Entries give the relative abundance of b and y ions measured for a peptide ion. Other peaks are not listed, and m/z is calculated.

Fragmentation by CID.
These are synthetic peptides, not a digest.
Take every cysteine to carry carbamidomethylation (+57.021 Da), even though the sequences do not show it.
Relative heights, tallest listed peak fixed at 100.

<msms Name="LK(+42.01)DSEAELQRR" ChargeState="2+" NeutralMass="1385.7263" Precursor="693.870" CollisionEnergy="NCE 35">
<MZ>284.197 386.725 399.224 459.279 464.735 486.256 494.762 552.276 572.363 615.298 637.328 686.336 772.442 815.378 928.462 1103.544 1212.622</MZ>
<rel>5 10 5 1 1 6 100 12 8 3 3 1 8 2 2 2 9</rel>
<ion>"b(2)" "y(6) 2+" "b(3)" "y(3)" "b(8) 2+" "b(4)" "y(8) 2+" "y(9) 2+" "y(4)" "b(5)" "y(10) 2+" "b(6)" "y(6)" "b(7)" "b(8)" "y(9)" "b(10)"</ion>
</msms>

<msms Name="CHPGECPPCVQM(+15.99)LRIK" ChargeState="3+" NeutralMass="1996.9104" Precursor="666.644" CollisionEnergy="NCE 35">
<MZ>298.097 629.344 709.359 741.244 802.391 804.476 850.918 926.410</MZ>
<rel>11 4 2 2 3 2 100 2</rel>
<ion>"b(2)" "y(10) 2+" "y(11) 2+" "b(6)" "y(13) 2+" "y(6)" "y(14) 2+" "b(15) 2+"</ion>
</msms>

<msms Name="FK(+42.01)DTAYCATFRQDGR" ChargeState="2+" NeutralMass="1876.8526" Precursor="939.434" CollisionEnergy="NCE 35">
<MZ>318.181 347.167 433.208 475.226 534.256 605.293 637.291 672.809 702.324 723.333 780.847 865.899 879.443 1403.641 1531.700 1646.727 1703.748</MZ>
<rel>1 2 2 2 1 2 2 3 1 100 9 2 2 3 1 40 2</rel>
<ion>"b(2)" "y(3)" "b(3)" "y(4)" "b(4)" "b(5)" "y(10) 2+" "y(11) 2+" "b(11) 2+" "y(12) 2+" "y(13) 2+" "y(14) 2+" "y(7)" "b(11)" "b(12)" "b(13)" "b(14)"</ion>
</msms>

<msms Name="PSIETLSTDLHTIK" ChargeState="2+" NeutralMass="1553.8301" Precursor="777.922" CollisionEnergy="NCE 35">
<MZ>260.197 298.176 361.245 427.219 498.303 528.266 564.817 597.804 611.388 629.338 641.350 648.328 685.880 704.870 726.414 728.383 729.396 827.462 829.430 914.494 944.457 1027.578 1057.541 1128.626 1194.600 1257.668 1295.648 1370.753 1408.732 1457.785</MZ>
<rel>2 4 12 22 15 12 5 4 28 9 18 16 27 9 20 7 13 32 4 100 17 39 5 48 18 23 9 4 11 2</rel>
<ion>"y(2)" "b(3)" "y(3)" "b(4)" "y(4)" "b(5)" "y(10) 2+" "b(11) 2+" "y(5)" "y(11) 2+" "b(6)" "b(12) 2+" "y(12) 2+" "b(13) 2+" "y(6)" "b(7)" "y(13) 2+" "y(7)" "b(8)" "y(8)" "b(9)" "y(9)" "b(10)" "y(10)" "b(11)" "y(11)" "b(12)" "y(12)" "b(13)" "y(13)"</ion>
</msms>

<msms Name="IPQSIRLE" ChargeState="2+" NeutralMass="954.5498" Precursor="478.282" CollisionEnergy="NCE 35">
<MZ>211.144 261.145 348.214 373.214 404.756 417.246 421.740 530.330 617.362 695.420 745.420 842.473</MZ>
<rel>2 1 1 2 2 2 100 2 9 1 11 4</rel>
<ion>"b(2)" "y(2)" "b(6) 2+" "y(6) 2+" "b(7) 2+" "y(3)" "y(7) 2+" "y(4)" "y(5)" "b(6)" "y(6)" "y(7)"</ion>
</msms>

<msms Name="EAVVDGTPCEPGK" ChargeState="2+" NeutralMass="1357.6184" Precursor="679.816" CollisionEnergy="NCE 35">
<MZ>201.087 204.134 300.155 301.187 344.160 394.684 399.224 423.195 430.230 480.708 514.251 530.242 571.272 579.777 590.260 615.295 672.320 687.313 769.373 788.361 845.382 929.403 960.409 1058.446 1059.478 1158.546 1212.520 1229.583</MZ>
<rel>5 1 26 60 2 2 19 2 7 2 25 13 16 27 8 24 18 70 2 17 72 2 100 52 59 5 7 2</rel>
<ion>"b(2)" "y(2)" "b(3)" "y(3)" "y(6) 2+" "y(7) 2+" "b(4)" "y(8) 2+" "y(4)" "y(9) 2+" "b(5)" "y(10) 2+" "b(6)" "y(11) 2+" "y(5)" "y(12) 2+" "b(7)" "y(6)" "b(8)" "y(7)" "y(8)" "b(9)" "y(9)" "b(10)" "y(10)" "y(11)" "b(12)" "y(12)"</ion>
</msms>

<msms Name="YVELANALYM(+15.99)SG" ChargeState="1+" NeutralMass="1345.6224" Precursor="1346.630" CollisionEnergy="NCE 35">
<MZ>473.170 505.266 576.303 586.254 657.291 690.346 761.383 771.334 842.371 874.467 955.455 1037.530 1084.498 1183.566 1184.566 1271.598</MZ>
<rel>6 4 3 6 8 7 30 26 12 57 17 67 17 2 100 69</rel>
<ion>"y(4)" "b(4)" "b(5)" "y(5)" "y(6)" "b(6)" "b(7)" "y(7)" "y(8)" "b(8)" "y(9)" "b(9)" "y(10)" "y(11)" "b(10)" "b(11)"</ion>
</msms>

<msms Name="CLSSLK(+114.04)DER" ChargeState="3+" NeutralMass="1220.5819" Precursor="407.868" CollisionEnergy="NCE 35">
<MZ>175.119 210.098 274.122 304.162 331.167 361.154 387.709 419.188 431.225 448.186 459.721 474.741 524.242 531.283 561.270 661.326 774.410</MZ>
<rel>17 2 30 79 90 13 16 86 25 14 25 100 11 13 29 16 4</rel>
<ion>"y(1)" "y(3) 2+" "b(2)" "y(2)" "y(4) 2+" "b(3)" "y(5) 2+" "y(3)" "y(6) 2+" "b(4)" "b(7) 2+" "y(7) 2+" "b(8) 2+" "y(8) 2+" "b(5)" "y(4)" "y(5)"</ion>
</msms>